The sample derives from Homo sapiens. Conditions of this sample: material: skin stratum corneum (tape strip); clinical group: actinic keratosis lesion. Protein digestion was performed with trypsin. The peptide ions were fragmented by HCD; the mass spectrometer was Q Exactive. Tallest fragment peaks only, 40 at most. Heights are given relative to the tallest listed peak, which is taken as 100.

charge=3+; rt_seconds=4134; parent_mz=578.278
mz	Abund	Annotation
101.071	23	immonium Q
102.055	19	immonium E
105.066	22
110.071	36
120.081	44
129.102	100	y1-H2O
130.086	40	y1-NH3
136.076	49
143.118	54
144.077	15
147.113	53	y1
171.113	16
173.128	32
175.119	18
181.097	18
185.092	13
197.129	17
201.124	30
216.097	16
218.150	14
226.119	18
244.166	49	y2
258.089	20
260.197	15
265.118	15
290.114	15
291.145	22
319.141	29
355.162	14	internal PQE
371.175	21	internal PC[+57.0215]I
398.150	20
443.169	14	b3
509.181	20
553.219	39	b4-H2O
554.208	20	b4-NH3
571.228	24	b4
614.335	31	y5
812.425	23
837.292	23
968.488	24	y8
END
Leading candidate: [+57.0215]-QPC[+57.0215]QPPPQEPC[+57.0215]IPK
Reliability: 0.30
Lower-ranked matches: none of these (prob. 0.70)